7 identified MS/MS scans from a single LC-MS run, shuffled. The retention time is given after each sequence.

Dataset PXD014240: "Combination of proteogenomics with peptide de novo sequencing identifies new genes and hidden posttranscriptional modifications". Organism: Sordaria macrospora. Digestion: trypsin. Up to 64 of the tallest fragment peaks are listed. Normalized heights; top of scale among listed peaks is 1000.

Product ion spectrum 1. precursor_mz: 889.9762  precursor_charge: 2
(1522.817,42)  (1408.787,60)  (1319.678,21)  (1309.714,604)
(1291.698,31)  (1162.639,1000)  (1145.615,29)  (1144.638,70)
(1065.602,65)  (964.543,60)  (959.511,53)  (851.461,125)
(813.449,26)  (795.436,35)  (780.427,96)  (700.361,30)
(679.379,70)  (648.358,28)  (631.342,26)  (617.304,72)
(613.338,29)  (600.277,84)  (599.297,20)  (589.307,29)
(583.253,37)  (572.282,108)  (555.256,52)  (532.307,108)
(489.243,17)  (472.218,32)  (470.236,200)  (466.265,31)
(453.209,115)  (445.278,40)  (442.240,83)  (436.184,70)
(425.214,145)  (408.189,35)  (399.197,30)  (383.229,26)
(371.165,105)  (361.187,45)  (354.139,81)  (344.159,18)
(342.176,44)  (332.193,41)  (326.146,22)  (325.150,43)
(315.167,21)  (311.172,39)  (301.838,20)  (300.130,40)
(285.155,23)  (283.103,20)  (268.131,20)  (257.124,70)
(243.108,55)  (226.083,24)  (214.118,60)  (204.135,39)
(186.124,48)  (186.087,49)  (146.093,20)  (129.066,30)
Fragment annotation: 1162.639 (y11); 1309.714 (y12); 470.236 (b5); 851.461 (y8); 453.209 (b5-NH3); 532.307 (y5); 371.165 (b4); 780.427 (y7); 600.277 (b6-NH3); 442.240 (a5); 354.139 (b4-NH3); 617.304 (b6); 1144.638 (y11-H2O); 679.379 (y6); 257.124 (b3); 1065.602 (y10); 964.543 (y9); 214.118 (internal-NV); 1408.787 (y13); 243.108 (internal-QN); 186.087 (internal-GQ); 186.124 (y2-H2O); 361.187 (internal-NVF); 342.176 (internal-QNV); 1522.817 (y14); 332.193 (y3); 300.130 (internal-GQN); 445.278 (y4); 204.135 (y2); 1291.698 (y12-H2O); 399.197 (internal-GQNV); 129.066 (b2); 589.307 (a6); 1145.615 (y11-NH3); 383.229 (internal-PTLA); 631.342 (internal-PTLATF); 315.167 (y3-NH3); 599.297 (b6-H2O); 489.243 (internal-QNVF)
Match: AGQNVFPTLATFSLQGK, 99%
Retention time: 77.3 min

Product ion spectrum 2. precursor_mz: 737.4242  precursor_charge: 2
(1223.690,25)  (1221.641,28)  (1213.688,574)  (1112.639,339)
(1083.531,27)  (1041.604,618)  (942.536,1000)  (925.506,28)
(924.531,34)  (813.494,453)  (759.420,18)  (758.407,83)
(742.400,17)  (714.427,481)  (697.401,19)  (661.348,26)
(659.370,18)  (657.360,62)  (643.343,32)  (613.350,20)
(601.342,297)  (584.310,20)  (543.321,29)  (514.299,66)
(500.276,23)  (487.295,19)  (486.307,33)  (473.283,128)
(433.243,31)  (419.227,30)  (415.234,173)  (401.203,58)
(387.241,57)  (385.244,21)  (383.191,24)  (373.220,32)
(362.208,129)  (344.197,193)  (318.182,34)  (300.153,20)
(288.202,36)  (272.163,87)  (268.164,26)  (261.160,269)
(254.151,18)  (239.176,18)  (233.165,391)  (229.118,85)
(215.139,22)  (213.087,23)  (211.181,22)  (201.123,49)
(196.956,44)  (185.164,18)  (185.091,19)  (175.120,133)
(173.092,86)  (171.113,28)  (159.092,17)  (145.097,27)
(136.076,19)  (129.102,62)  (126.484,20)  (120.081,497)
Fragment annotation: 942.536 (y8); 1041.604 (y9); 1213.688 (y11); 120.081 (imm F); 714.427 (y6); 813.494 (y7); 233.165 (a2); 1112.639 (y10); 601.342 (y5); 261.160 (b2); 344.197 (b3-H2O); 415.234 (b4-H2O); 175.120 (y1); 362.208 (b3); 473.283 (y4); 272.163 (internal-TAV); 173.092 (internal-TA); 229.118 (internal-VE); 514.299 (b5-H2O); 401.203 (internal-TAVE); 201.123 (internal-VE-CO); 288.202 (y2); 924.531 (y8-H2O); 643.343 (b6-H2O); 433.243 (b4); 171.113 (internal-AV); 925.506 (y8-NH3); 145.097 (internal-TA-CO); 215.139 (internal-LT); 385.244 (internal-LTAV); 300.153 (internal-AVE); 584.310 (y5-NH3); 697.401 (y6-NH3); 254.151 (internal-TAV-H2O)
Match: FLTAVEVLQNALR, 99%
Retention time: 89.8 min

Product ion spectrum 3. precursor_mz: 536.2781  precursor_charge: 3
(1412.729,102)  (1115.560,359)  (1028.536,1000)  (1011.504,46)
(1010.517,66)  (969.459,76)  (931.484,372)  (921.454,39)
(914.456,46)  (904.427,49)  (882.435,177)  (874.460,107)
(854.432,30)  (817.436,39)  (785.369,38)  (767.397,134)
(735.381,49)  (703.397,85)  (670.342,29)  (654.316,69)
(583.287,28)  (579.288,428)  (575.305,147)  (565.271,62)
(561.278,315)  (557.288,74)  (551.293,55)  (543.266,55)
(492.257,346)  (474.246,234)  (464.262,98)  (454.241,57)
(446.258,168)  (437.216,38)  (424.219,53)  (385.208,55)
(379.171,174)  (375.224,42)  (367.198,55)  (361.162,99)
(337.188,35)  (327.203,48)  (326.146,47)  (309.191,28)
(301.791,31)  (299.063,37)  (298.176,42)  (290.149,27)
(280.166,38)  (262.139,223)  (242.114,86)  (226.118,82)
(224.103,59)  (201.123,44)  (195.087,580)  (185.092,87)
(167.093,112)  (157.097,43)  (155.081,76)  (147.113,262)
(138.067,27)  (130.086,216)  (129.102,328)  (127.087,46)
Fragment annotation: 1028.536 (y10); 195.087 (b2); 579.288 (b6); 931.484 (y9); 1115.560 (y11); 492.257 (b5); 129.102 (y1-H2O); 561.278 (b6-H2O); 147.113 (y1); 474.246 (b5-H2O); 262.139 (y2); 130.086 (y1-NH3); 379.171 (b4); 446.258 (y4); 575.305 (y5); 167.093 (a2); 874.460 (y8); 1412.729 (y14); 361.162 (b4-H2O); 464.262 (a5); 185.092 (internal-PS); 242.114 (internal-GPS); 703.397 (y6); 155.081 (internal-GP); 557.288 (y5-H2O); 1010.517 (y10-H2O); 224.103 (internal-GPS-H2O); 454.241 (internal-PGGNK); 385.208 (internal-PSIS); 551.293 (a6); 735.381 (y15^2+); 904.427 (b10); 326.146 (internal-PGGN); 127.087 (internal-GP-CO); 914.456 (y9-NH3); 1011.504 (y10-NH3); 201.123 (internal-SI); 157.097 (internal-PS-CO); 298.176 (internal-PSI); 375.224 (y3); 817.436 (y7); 280.166 (internal-PSI-H2O); 583.287 (internal-PGGNKE); 290.149 (b6^2+)
Match: HGPSISPGGNKEALDK, 99%
Retention time: 8.9 min

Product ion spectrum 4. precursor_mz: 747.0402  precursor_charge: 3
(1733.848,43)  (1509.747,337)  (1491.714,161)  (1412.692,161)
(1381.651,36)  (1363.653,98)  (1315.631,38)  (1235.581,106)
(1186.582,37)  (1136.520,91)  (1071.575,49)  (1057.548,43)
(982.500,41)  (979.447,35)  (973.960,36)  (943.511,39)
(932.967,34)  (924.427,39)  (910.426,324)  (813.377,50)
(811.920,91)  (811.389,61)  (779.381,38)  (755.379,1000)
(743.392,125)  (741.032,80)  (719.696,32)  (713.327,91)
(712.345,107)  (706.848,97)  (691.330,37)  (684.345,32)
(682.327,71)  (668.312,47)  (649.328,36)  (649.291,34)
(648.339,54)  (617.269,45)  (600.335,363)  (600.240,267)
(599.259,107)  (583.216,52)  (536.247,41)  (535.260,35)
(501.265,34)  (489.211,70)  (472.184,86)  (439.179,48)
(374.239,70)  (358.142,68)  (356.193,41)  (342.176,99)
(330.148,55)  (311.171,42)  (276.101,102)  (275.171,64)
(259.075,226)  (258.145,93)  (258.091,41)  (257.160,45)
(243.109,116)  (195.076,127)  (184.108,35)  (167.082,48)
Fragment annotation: 755.379 (y13^2+); 600.335 (y5); 1509.747 (y13); 600.240 (b5-NH3); 259.075 (b2-NH3); 1412.692 (y12); 243.109 (internal-NQ); 712.345 (b6-H2O); 599.259 (b5-H2O); 276.101 (b2); 342.176 (internal-VNQ); 706.848 (y12^2+); 258.145 (y2-NH3); 811.920 (y14^2+); 713.327 (b6-NH3); 472.184 (b4-NH3); 741.032 (precursor-H2O^3+); 489.211 (b4); 374.239 (y3); 358.142 (b3-NH3); 275.171 (y2); 811.389 (b14-H2O^2+); 1071.575 (y9); 439.179 (internal-PPED); 617.269 (b5); 257.160 (y2-H2O); 1733.848 (y15-NH3); 311.171 (b3-CH4SO); 982.500 (y17^2+); 258.091 (b2-H2O); 356.193 (internal-NQI); 924.427 (b16-H2O^2+); 1315.631 (y11); 649.328 (y11-H2O^2+); 973.960 (b17-H2O^2+); 932.967 (y16^2+)
Match: QM(ox)VNQIPPEDLSRDPEVQK, 99%
Retention time: 36.4 min

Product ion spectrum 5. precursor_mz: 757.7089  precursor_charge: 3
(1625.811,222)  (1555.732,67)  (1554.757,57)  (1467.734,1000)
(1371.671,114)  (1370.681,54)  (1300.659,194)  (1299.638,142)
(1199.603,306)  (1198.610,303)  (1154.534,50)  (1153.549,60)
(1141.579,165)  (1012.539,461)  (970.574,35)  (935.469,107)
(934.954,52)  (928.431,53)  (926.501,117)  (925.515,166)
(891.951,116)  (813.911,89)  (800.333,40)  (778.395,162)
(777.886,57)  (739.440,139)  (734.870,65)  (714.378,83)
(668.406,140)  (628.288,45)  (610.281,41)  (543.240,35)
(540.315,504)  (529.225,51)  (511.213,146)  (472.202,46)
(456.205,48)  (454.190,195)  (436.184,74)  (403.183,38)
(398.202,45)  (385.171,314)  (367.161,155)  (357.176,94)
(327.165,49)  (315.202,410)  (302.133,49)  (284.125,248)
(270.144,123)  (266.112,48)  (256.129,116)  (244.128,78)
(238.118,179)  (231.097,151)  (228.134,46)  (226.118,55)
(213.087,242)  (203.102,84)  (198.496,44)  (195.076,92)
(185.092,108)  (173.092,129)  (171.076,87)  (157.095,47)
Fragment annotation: 1467.734 (y15); 540.315 (y5); 1012.539 (y10); 315.202 (y3); 385.171 (b4-H2O); 1199.603 (y12 M+1); 1198.610 (y12); 284.125 (b3-H2O); 213.087 (b2-H2O); 1625.811 (y17); 238.118 (internal-ASP-H2O); 925.515 (y9); 1141.579 (y11); 231.097 (b2); 1299.638 (y13); 668.406 (y6); 739.440 (y7); 173.092 (internal-TA); 270.144 (internal-PAT); 256.129 (internal-ASP); 185.092 (internal-SP); 357.176 (internal-SPAT); 203.102 (a2); 244.128 (internal-SGV); 777.886 (y16^2+); 1554.757 (y16); 226.118 (internal-PQ); 1370.681 (y14); 934.954 (y20^2+); 529.225 (b6-H2O); 302.133 (b3); 327.165 (internal-ASPA); 456.205 (internal-PATGE); 157.095 (internal-GV); 472.202 (b5-H2O); 228.134 (internal-GVA); 628.288 (b7-H2O); 403.183 (b4); 543.240 (internal-PATGES)
Match: ETATSGVASPATGESGEAKPQPAK, 99%
Retention time: 16.1 min

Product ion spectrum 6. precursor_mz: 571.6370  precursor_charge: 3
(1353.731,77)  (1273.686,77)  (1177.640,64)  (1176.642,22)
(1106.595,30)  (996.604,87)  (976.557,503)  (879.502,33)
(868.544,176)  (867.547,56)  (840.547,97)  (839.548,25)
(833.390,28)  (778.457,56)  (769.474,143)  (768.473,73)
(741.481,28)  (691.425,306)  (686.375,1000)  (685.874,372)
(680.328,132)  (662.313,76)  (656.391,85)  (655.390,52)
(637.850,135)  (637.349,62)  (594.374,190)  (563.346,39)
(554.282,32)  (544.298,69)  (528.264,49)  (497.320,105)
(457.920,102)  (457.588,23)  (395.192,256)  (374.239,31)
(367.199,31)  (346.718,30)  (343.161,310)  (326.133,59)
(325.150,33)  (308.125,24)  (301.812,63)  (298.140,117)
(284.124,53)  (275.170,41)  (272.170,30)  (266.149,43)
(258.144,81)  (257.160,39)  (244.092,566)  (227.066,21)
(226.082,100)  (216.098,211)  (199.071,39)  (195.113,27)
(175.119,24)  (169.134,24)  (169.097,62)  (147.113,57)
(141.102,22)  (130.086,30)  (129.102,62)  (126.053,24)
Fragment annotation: 244.092 (b2); 976.557 (y9); 685.874 (y13^2+); 343.161 (b3); 691.425 (y6); 395.192 (internal-PPAE); 216.098 (a2); 594.374 (y5); 298.140 (internal-PAE); 497.320 (y4); 226.082 (b2-H2O); 1273.686 (y12); 544.298 (y10-H2O^2+); 169.097 (internal-PA); 637.349 (y12^2+); 326.133 (b3-NH3); 778.457 (y7); 266.149 (internal-PPA); 879.502 (y8); 325.150 (b3-H2O); 272.170 (y2); 195.113 (internal-PP); 175.119 (y1); 457.588 (y13^3+); 141.102 (internal-PA-CO); 1176.642 (y11); 227.066 (b2-NH3)
Match: NEVPPAEPTSPPPKPR, 99%
Likely also present: RGIAGTVLVQK/2 at m/z 571.36, with 147.113 (y1); 275.170 (y2); 374.239 (y3); 655.390 (b7); 768.473 (b8); 867.547 (b9)
Retention time: 21.3 min

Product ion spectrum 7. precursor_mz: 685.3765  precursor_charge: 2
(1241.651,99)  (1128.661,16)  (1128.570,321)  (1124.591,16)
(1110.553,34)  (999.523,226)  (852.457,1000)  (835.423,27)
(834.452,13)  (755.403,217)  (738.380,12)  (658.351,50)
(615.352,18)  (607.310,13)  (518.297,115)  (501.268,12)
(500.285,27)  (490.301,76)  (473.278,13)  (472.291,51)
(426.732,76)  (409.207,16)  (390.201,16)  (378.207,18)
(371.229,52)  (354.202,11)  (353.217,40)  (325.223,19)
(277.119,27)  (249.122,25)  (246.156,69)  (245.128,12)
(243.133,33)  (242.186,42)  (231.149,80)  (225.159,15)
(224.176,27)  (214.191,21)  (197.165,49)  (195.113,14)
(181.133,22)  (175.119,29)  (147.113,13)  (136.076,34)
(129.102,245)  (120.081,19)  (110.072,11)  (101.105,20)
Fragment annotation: 852.457 (y8); 1128.570 (y10); 999.523 (y9); 755.403 (y7); 518.297 (b4); 1241.651 (y11); 426.732 (y8^2+); 490.301 (a4); 246.156 (y2); 371.229 (b3); 658.351 (y6); 242.186 (b2); 353.217 (b3-H2O); 1110.553 (y10-H2O); 243.133 (internal-IE); 175.119 (y1); 835.423 (y8-NH3); 277.119 (internal-EF); 224.176 (b2-H2O); 500.285 (b4-H2O); 249.122 (internal-EF-CO); 214.191 (a2); 120.081 (imm F); 615.352 (b5); 378.207 (y7^2+); 1124.591 (b10); 390.201 (internal-IEF); 225.159 (b2-NH3); 195.113 (internal-PP); 834.452 (y8-H2O); 607.310 (internal-PPPSVE); 501.268 (b4-NH3); 738.380 (y7-NH3); 245.128 (internal-FP); 354.202 (b3-NH3)
Match: KIEFPPPSVEAR, 99%
Retention time: 38.2 min